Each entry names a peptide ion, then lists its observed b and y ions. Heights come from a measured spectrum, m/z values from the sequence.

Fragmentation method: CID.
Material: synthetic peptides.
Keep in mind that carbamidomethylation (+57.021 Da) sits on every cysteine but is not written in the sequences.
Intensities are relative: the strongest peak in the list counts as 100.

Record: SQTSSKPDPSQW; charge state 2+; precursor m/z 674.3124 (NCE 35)
205.097 [9] [y(1)]
216.098 [33] [b(2)]
310.156 [1] [b(6)^2]
317.146 [20] [b(3)]
333.156 [13] [y(2)]
404.178 [13] [b(4)]
416.196 [1] [b(8)^2]
420.188 [5] [y(3)]
429.211 [1] [y(7)^2]
464.722 [1] [b(9)^2]
491.210 [18] [b(5)]
508.238 [5] [b(10)^2]
516.243 [1] [y(9)^2]
517.241 [100] [y(4)]
566.767 [13] [y(10)^2]
572.267 [69] [b(11)^2]
619.305 [57] [b(6)]
630.796 [2] [y(11)^2]
632.267 [3] [y(5)]
716.357 [2] [b(7)]
729.320 [98] [y(6)]
831.384 [88] [b(8)]
857.415 [26] [y(7)]
928.437 [17] [b(9)]
944.447 [29] [y(8)]
1015.469 [36] [b(10)]
1031.479 [54] [y(9)]
1132.527 [98] [y(10)]
1143.528 [51] [b(11)]

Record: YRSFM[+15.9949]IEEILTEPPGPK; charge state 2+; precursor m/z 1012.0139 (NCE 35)
301.187 [3] [y(3)]
320.172 [1] [b(2)]
398.240 [7] [y(4)]
407.204 [2] [b(3)]
476.279 [2] [y(9)^2]
495.293 [70] [y(5)]
536.742 [1] [b(8)^2]
540.800 [1] [y(10)^2]
554.272 [1] [b(4)]
593.284 [3] [b(9)^2]
605.322 [5] [y(11)^2]
624.335 [8] [y(6)]
649.826 [2] [b(10)^2]
661.864 [3] [y(12)^2]
700.350 [3] [b(11)^2]
701.308 [7] [b(5)]
725.383 [11] [y(7)]
735.381 [6] [y(13)^2]
814.392 [5] [b(6)]
838.467 [13] [y(8)]
852.432 [7] [y(15)^2]
890.435 [13] [b(15)^2]
938.961 [19] [b(16)^2]
943.434 [11] [b(7)]
951.551 [22] [y(9)]
1072.477 [11] [b(8)]
1080.594 [15] [y(10)]
1185.561 [12] [b(9)]
1209.636 [11] [y(11)]
1298.645 [8] [b(10)]
1322.720 [10] [y(12)]
1399.693 [8] [b(11)]
1469.756 [3] [y(13)]
1528.735 [100] [b(12)]
1625.788 [5] [b(13)]
1703.856 [4] [y(15)]
1779.862 [9] [b(15)]
1876.915 [1] [b(16)]

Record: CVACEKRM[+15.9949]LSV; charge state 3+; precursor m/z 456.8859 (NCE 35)
205.118 [1] [y(2)]
260.106 [9] [b(2)]
311.173 [1] [y(5)^2]
318.202 [1] [y(3)]
331.143 [2] [b(3)]
374.659 [1] [b(6)^2]
375.221 [10] [y(6)^2]
452.710 [1] [b(7)^2]
465.238 [1] [y(4)]
491.174 [1] [b(4)]
519.757 [10] [y(8)^2]
526.228 [1] [b(8)^2]
555.276 [100] [y(9)^2]
582.770 [2] [b(9)^2]
604.810 [9] [y(10)^2]
620.217 [3] [b(5)]
621.339 [1] [y(5)]
626.286 [8] [b(10)^2]
748.312 [1] [b(6)]
749.434 [1] [y(6)]
878.476 [1] [y(7)]
1038.507 [1] [y(8)]

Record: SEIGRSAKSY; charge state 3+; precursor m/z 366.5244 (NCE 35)
182.081 [1] [y(1)]
199.108 [1] [y(3)^2]
217.082 [17] [b(2)]
234.626 [1] [y(4)^2]
269.113 [1] [y(2)]
272.148 [1] [b(5)^2]
278.142 [1] [y(5)^2]
315.664 [1] [b(6)^2]
330.166 [1] [b(3)]
351.182 [1] [b(7)^2]
356.193 [1] [y(6)^2]
384.704 [12] [y(7)^2]
387.187 [1] [b(4)]
397.208 [1] [y(3)]
415.230 [1] [b(8)^2]
441.246 [100] [y(8)^2]
458.746 [1] [b(9)^2]
468.245 [1] [y(4)]
505.767 [4] [y(9)^2]
543.289 [1] [b(5)]
555.277 [1] [y(5)]
630.321 [1] [b(6)]
701.358 [1] [b(7)]
768.400 [1] [y(7)]

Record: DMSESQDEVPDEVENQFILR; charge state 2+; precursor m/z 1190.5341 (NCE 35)
401.287 [1] [y(3)]
463.149 [1] [b(4)]
548.355 [3] [y(4)]
550.181 [1] [b(5)]
676.414 [2] [y(5)]
678.240 [2] [b(6)]
680.349 [1] [y(11)^2]
790.457 [5] [y(6)]
793.267 [2] [b(7)]
794.404 [1] [y(13)^2]
851.918 [1] [y(14)^2]
915.947 [1] [y(15)^2]
919.500 [8] [y(7)]
922.309 [4] [b(8)]
959.463 [2] [y(16)^2]
1018.568 [5] [y(8)]
1021.378 [28] [b(9)]
1023.984 [2] [y(17)^2]
1067.500 [2] [y(18)^2]
1118.431 [1] [b(10)]
1133.021 [1] [y(19)^2]
1147.611 [2] [y(9)]
1233.458 [1] [b(11)]
1262.638 [2] [y(10)]
1359.690 [100] [y(11)]
1362.500 [2] [b(12)]
1458.759 [10] [y(12)]
1461.569 [3] [b(13)]
1587.801 [2] [y(13)]
1590.611 [1] [b(14)]
1702.828 [3] [y(14)]
1704.654 [1] [b(15)]
1830.887 [1] [y(15)]
1832.713 [2] [b(16)]
1917.919 [1] [y(16)]
1979.781 [1] [b(17)]

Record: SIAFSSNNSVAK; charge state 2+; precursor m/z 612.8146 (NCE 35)
201.123 [20] [b(2)]
218.150 [11] [y(2)]
272.160 [33] [b(3)]
317.218 [6] [y(3)]
360.188 [1] [y(7)^2]
403.704 [3] [y(8)^2]
404.250 [8] [y(4)]
419.229 [25] [b(4)]
477.238 [12] [y(9)^2]
506.261 [11] [b(5)]
512.757 [65] [y(10)^2]
518.293 [9] [y(5)]
569.299 [1] [y(11)^2]
593.293 [3] [b(6)]
632.336 [12] [y(6)]
707.336 [3] [b(7)]
719.368 [43] [y(7)]
806.400 [100] [y(8)]
821.379 [3] [b(8)]
908.411 [5] [b(9)]
953.469 [60] [y(9)]
1007.479 [17] [b(10)]
1024.506 [79] [y(10)]
1078.516 [13] [b(11)]

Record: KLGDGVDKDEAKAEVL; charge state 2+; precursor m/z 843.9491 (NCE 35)
242.186 [1] [b(2)]
299.208 [1] [b(3)]
360.213 [1] [y(3)]
407.227 [1] [b(8)^2]
414.235 [11] [b(4)]
431.250 [1] [y(4)]
471.256 [2] [b(5)]
529.262 [1] [b(10)^2]
559.290 [3] [y(10)^2]
559.345 [3] [y(5)]
564.780 [2] [b(11)^2]
570.325 [9] [b(6)]
628.828 [13] [b(12)^2]
630.382 [3] [y(6)]
637.335 [1] [y(12)^2]
664.346 [6] [b(13)^2]
685.352 [13] [b(7)]
723.360 [4] [y(14)^2]
728.868 [33] [b(14)^2]
759.425 [4] [y(7)]
778.402 [100] [b(15)^2]
779.902 [14] [y(15)^2]
813.446 [6] [b(8)]
874.452 [2] [y(8)]
928.473 [5] [b(9)]
1002.547 [8] [y(9)]
1057.516 [4] [b(10)]
1117.573 [2] [y(10)]
1128.553 [7] [b(11)]
1216.642 [1] [y(11)]
1256.648 [5] [b(12)]
1273.663 [10] [y(12)]
1327.685 [1] [b(13)]
1388.690 [1] [y(13)]
1445.712 [1] [y(14)]
1456.728 [1] [b(14)]
1558.796 [1] [y(15)]

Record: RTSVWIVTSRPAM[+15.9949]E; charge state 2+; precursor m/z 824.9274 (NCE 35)
258.156 [2] [b(2)]
295.096 [4] [y(2)]
345.188 [2] [b(3)]
366.133 [1] [y(3)]
421.748 [1] [b(7)^2]
444.257 [6] [b(4)]
463.186 [18] [y(4)]
472.272 [1] [b(8)^2]
510.263 [2] [y(9)^2]
593.838 [100] [b(10)^2]
603.303 [7] [y(10)^2]
619.287 [4] [y(5)]
630.336 [12] [b(5)]
642.365 [6] [b(11)^2]
696.353 [6] [y(12)^2]
706.319 [14] [y(6)]
743.420 [37] [b(6)]
751.401 [39] [b(13)^2]
807.367 [69] [y(7)]
842.488 [39] [b(7)]
906.435 [10] [y(8)]
943.536 [11] [b(8)]
1019.519 [9] [y(9)]
1030.568 [12] [b(9)]
1186.669 [13] [b(10)]
1205.598 [7] [y(10)]
1283.722 [1] [b(11)]
1304.667 [2] [y(11)]
1354.759 [2] [b(12)]
1391.699 [3] [y(12)]
1492.746 [10] [y(13)]
1501.794 [1] [b(13)]